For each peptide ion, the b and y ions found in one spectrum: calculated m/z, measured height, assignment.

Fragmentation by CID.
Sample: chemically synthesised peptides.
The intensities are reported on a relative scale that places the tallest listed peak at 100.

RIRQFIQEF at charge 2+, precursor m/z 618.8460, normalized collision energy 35
270.192|2% "b2"
295.129|2% "y2"
351.214|4% "b5++"
407.756|7% "b6++"
423.187|2% "y3"
426.294|7% "b3"
471.785|28% "b7++"
484.253|1% "y7++"
536.271|100% "y4"
536.307|100% "b8++"
540.795|1% "y8++"
554.352|3% "b4"
683.340|1% "y5"
701.421|1% "b5"
811.398|1% "y6"
814.505|3% "b6"
942.563|2% "b7"
967.500|4% "y7"
1071.606|1% "b8"
1080.584|5% "y8"

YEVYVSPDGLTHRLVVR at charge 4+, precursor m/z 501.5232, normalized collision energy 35
175.119|1% "y1"
187.132|1% "y3++"
214.818|4% "y5+++"
260.505|1% "y6+++"
274.187|1% "y2"
293.113|36% "b2"
294.187|5% "y7+++"
321.724|1% "y5++"
350.889|6% "y9+++"
373.256|2% "y3"
389.232|1% "y10+++"
390.254|2% "y6++"
392.182|10% "b3"
421.582|100% "y11+++"
440.777|6% "y7++"
450.593|44% "y12+++"
483.616|21% "y13+++"
486.340|6% "y4"
497.319|1% "y8++"
525.830|13% "y9++"
537.970|40% "y14+++"
544.279|2% "b14+++"
555.245|9% "b4"
577.302|1% "b15+++"
583.344|12% "y10++"
631.870|85% "y11++"
642.441|3% "y5"
654.313|16% "b5"
675.386|46% "y12++"
681.322|1% "b12++"
724.920|48% "y13++"
741.345|6% "b6"
759.373|1% "b13++"
806.452|5% "y14++"
815.915|1% "b14++"
838.398|1% "b7"
953.425|1% "b8"
993.632|1% "y8"
1010.447|1% "b9"

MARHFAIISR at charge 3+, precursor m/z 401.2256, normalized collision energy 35
175.119|6% "y1"
180.097|1% "b3++"
188.121|1% "y3++"
203.085|1% "b2"
244.663|5% "y4++"
248.626|7% "b4++"
262.151|15% "y2"
280.182|1% "y5++"
322.160|35% "b5++"
353.716|9% "y6++"
357.679|100% "b6++"
359.186|5% "b3"
375.235|61% "y3"
414.221|26% "b7++"
422.245|3% "y7++"
470.763|6% "b8++"
488.319|100% "y4"
496.245|36% "b4"
500.296|9% "y8++"
514.279|2% "b9++"
535.815|39% "y9++"
559.356|40% "y5"
643.313|4% "b5"
706.425|4% "y6"
714.350|13% "b6"
827.435|2% "b7"
843.484|1% "y7"
940.519|1% "b8"

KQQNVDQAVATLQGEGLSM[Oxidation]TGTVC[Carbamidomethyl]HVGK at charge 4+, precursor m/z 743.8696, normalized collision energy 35
250.135|1% "b4++"
257.161|1% "b2"
267.474|1% "y7+++"
286.481|1% "y8+++"
303.203|1% "y3"
320.164|1% "y9+++"
357.182|3% "b6++"
369.176|2% "y10+++"
385.219|3% "b3"
398.186|2% "y11+++"
421.212|4% "b7++"
429.219|2% "y8++"
440.262|3% "y4"
456.730|18% "b8++"
497.903|3% "y14+++"
499.262|5% "b4"
506.265|14% "b9++"
516.910|2% "y15+++"
541.783|13% "b10++"
553.260|64% "y10++"
559.596|7% "y16+++"
592.307|19% "b11++"
596.776|9% "y11++"
597.291|10% "y17+++"
598.331|10% "b5"
600.292|9% "y5"
630.973|17% "y18+++"
648.849|34% "b12++"
653.318|10% "y12++"
654.652|20% "y19+++"
681.829|25% "y13++"
687.675|16% "y20+++"
699.361|25% "y6"
711.354|40% "y21+++"
712.878|48% "b13++"
713.358|16% "b6"
746.350|1% "y14++"
774.861|70% "y15++"
792.383|7% "y23+++"
825.405|2% "y24+++"
838.890|100% "y16++"
841.416|15% "b7"
857.430|5% "y8"
863.420|4% "y25+++"
890.963|8% "b17++"
895.432|33% "y17++"
912.453|17% "b8"
923.781|5% "b26+++"
934.479|3% "b18++"
942.789|10% "b27+++"
945.956|50% "y18++"
948.792|14% "y27+++"
1007.997|3% "b19++"
1011.522|8% "b9"
1031.009|24% "y20++"
1058.521|6% "b20++"
1082.559|6% "b10"
1087.031|2% "b21++"
1105.513|2% "y10"
1130.557|3% "y22++"
1137.555|1% "b22++"
1183.607|1% "b11"
1188.070|2% "y23++"
1192.545|1% "y11"
1237.604|1% "y24++"
1296.691|1% "b12"
1305.629|1% "y12"
1335.634|1% "b25++"
1362.650|1% "y13"

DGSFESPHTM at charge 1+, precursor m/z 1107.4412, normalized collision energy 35
388.165|11% "y3"
407.156|1% "b4"
485.218|49% "y4"
536.199|2% "b5"
572.250|16% "y5"
623.231|3% "b6"
701.292|9% "y6"
720.284|4% "b7"
848.361|8% "y7"
857.342|43% "b8"
935.393|9% "y8"
958.390|100% "b9"
992.414|83% "y9"

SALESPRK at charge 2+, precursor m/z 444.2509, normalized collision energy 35
147.113|7% "y1"
159.076|9% "b2"
244.153|5% "y4++"
272.160|18% "b3"
303.214|2% "y2"
308.674|2% "y5++"
365.216|100% "y6++"
371.198|4% "b7++"
400.267|28% "y3"
400.735|28% "y7++"
401.203|19% "b4"
487.299|65% "y4"
488.235|18% "b5"
585.288|1% "b6"
616.341|58% "y5"
729.425|27% "y6"
741.389|16% "b7"
800.462|1% "y7"

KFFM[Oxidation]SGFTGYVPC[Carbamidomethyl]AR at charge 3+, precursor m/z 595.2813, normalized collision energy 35
175.119|1% "y1"
212.123|1% "b3++"
246.156|1% "y2"
252.123|10% "y4++"
276.171|1% "b2"
301.658|4% "y5++"
329.157|1% "b5++"
357.668|1% "b6++"
383.189|2% "y6++"
406.187|3% "y3"
411.700|2% "y7++"
423.239|1% "b3"
431.202|1% "b7++"
462.224|3% "y8++"
481.726|3% "b8++"
503.239|96% "y4"
510.236|4% "b9++"
564.269|1% "y10++"
570.274|4% "b4"
591.768|1% "b10++"
602.308|11% "y5"
607.785|1% "y11++"
641.302|100% "b11++"
681.302|1% "y12++"
714.328|1% "b6"
754.837|2% "y13++"
765.371|6% "y6"
769.844|2% "b13++"
805.363|1% "b14++"
822.393|5% "y7"
828.371|1% "y14++"
861.396|3% "b7"
923.440|1% "y8"
962.444|4% "b8"
1019.466|2% "b9"
1070.509|1% "y9"
1182.529|5% "b10"
1281.597|4% "b11"

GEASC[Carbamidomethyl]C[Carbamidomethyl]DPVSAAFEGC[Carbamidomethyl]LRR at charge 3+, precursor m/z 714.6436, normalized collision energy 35
258.108|4% "b3"
331.182|2% "y5++"
331.220|2% "y2"
345.140|5% "b4"
444.304|2% "y3"
469.237|4% "y7++"
504.756|3% "y8++"
505.171|7% "b5"
540.274|4% "y9++"
604.335|2% "y4"
633.325|22% "y11++"
661.356|5% "y5"
665.202|6% "b6"
681.851|55% "y12++"
739.364|28% "y13++"
780.229|4% "b7"
790.399|1% "y6"
819.380|100% "y14++"
877.281|2% "b8"
899.395|76% "y15++"
937.467|2% "y7"
942.911|94% "y16++"
976.350|4% "b9"
978.430|41% "y17++"
984.406|4% "b18++"
1008.504|1% "y8"
1063.382|1% "b10"
1079.542|1% "y9"
1134.419|1% "b11"
1166.573|1% "y10"
1205.456|1% "b12"
1265.642|1% "y11"
1352.525|1% "b13"
1481.567|1% "b14"

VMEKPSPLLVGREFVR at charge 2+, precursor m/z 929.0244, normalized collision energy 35
360.159|1% "b3"
421.256|4% "y3"
441.741|1% "b8++"
488.254|1% "b4"
488.290|1% "y8++"
498.283|1% "b9++"
550.298|3% "y4"
576.328|1% "b11++"
585.307|1% "b5"
593.359|2% "y10++"
636.875|2% "y11++"
654.379|1% "b12++"
672.339|2% "b6"
685.401|9% "y12++"
706.399|1% "y5"
749.449|100% "y13++"
763.421|2% "y6"
769.391|1% "b7"
792.434|1% "b14++"
813.970|10% "y14++"
841.969|1% "b15++"
862.489|4% "y7"
879.490|4% "y15++"
882.475|1% "b8"
975.573|1% "y8"
995.559|1% "b9"
1088.657|1% "y9"
1094.628|2% "b10"
1151.649|1% "b11"
1185.710|3% "y10"
1272.742|1% "y11"
1307.750|3% "b12"
1369.795|8% "y12"
1436.793|6% "b13"
1497.890|1% "y13"
1583.861|1% "b14"
1626.933|1% "y14"
1682.930|8% "b15"

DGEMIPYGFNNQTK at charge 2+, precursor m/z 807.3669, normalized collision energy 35
248.160|1% "y2"
302.098|4% "b3"
376.219|1% "y3"
433.139|13% "b4"
486.233|1% "y8++"
490.262|1% "y4"
534.759|3% "y9++"
546.223|25% "b5"
591.301|3% "y10++"
604.305|2% "y5"
643.276|1% "b6"
656.821|1% "y11++"
721.343|1% "y12++"
749.853|1% "y13++"
751.373|1% "y6"
863.360|1% "b8"
971.458|1% "y8"
1010.429|2% "b9"
1068.511|100% "y9"
1124.472|1% "b10"
1181.595|3% "y10"
1238.515|1% "b11"
1312.635|1% "y11"
1366.573|1% "b12"
1467.621|1% "b13"